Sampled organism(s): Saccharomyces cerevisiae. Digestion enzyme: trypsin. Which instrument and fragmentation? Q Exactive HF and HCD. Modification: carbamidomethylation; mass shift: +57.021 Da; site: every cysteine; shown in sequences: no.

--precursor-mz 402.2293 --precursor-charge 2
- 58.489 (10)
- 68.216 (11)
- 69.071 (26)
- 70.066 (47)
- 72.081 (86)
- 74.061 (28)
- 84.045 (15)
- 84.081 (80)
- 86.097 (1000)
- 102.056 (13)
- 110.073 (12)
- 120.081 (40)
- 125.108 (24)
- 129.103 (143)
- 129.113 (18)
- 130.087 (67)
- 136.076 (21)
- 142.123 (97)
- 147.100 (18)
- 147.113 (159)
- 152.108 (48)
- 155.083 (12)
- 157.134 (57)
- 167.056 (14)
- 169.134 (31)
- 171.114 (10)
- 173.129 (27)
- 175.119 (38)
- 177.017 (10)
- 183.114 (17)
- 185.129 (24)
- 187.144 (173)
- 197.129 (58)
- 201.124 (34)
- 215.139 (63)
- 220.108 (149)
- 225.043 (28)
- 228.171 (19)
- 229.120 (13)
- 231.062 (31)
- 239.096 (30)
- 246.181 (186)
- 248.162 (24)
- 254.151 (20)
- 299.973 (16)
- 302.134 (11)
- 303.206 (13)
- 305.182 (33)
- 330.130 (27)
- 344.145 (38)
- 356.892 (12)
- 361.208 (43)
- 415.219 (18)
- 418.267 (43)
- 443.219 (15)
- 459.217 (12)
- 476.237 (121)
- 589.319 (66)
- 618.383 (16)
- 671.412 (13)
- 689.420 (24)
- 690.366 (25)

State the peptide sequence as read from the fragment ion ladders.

Neutral mass 802.444 Da (precursor m/z 402.2293, 2+).

Reading the y ions from the C-terminus, with water plus a proton (19.018) as the start:
y1 147.113: +128.095 = K
y2 246.181: +99.068 = V
y3 361.208: +115.027 = D
y4 476.237: +115.029 = tentatively D
y5 589.319: +113.082 = L/I
y6 690.366: +101.047 = T
Subtracting the last y ion from MH+: 113.09 = L/I

Combined: LTL[115.029]DVK. These steps give only the mass of each gap. Mass does not tell L from I, so L stands for either.

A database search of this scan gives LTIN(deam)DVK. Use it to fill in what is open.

N(deam) accounts for the 115.029 gap (calc. 115.027).
The whole peptide comes to 802.444 Da, against 802.444 measured.

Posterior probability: 99%
Peak assignments: 72.081 imm. V, 74.061 imm. T, 84.081 imm. K-NH3, 86.097 imm. L/I, 129.103 y1-H2O, 130.087 y1-NH3, 147.113 y1, 187.144 a2, 197.129 b2-H2O, 201.124 internal IN(deam)-CO, 215.139 b2, 228.171 y2-H2O, 229.120 internal IN(deam), 231.062 internal N(deam)D, 246.181 y2, 330.130 internal N(deam)DV, 344.145 internal IN(deam)D, 361.208 y3, 476.237 y4, 589.319 y5, 690.366 y6